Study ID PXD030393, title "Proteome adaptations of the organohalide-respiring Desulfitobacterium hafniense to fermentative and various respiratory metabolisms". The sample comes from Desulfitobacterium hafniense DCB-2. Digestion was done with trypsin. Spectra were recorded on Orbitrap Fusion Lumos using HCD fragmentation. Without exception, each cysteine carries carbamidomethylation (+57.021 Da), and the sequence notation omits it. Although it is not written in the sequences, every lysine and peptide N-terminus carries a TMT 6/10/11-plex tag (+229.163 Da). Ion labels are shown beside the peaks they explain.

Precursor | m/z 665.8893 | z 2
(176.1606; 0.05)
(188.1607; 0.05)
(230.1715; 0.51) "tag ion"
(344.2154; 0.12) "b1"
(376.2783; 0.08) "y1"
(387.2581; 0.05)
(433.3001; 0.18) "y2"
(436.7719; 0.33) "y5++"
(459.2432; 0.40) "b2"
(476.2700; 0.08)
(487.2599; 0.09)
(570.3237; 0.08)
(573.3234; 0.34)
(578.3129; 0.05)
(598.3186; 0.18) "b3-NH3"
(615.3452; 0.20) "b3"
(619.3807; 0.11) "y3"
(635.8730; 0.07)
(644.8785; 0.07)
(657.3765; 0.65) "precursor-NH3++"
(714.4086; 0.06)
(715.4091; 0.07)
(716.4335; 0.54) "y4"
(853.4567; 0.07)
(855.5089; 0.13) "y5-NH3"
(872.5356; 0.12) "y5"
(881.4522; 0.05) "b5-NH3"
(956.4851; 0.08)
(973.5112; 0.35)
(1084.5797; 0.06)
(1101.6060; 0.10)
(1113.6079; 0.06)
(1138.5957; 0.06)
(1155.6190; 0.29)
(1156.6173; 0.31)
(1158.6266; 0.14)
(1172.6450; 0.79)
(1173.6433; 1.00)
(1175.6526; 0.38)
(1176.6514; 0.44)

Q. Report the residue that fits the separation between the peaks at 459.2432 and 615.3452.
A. The residue matching the gap of 156.1020 is arginine (R), residue mass 156.1011.

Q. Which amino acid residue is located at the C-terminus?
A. Lysine, written K.

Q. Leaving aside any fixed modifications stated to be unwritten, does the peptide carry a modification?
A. The answer is no.

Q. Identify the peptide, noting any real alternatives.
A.
1. NDRPWGK	99%

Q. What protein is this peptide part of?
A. Cephalosporin hydroxylase (Dhaf_4184, B8FTV0), residues 202 to 208.

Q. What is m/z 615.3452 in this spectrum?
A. m/z 615.3452 corresponds to b3, i.e. the first 3 residues (NDR), charge 1+.

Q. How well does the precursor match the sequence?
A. With a calculated m/z of 665.8852, the error comes to +6.1 ppm.

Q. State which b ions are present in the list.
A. b1, b2 and b3.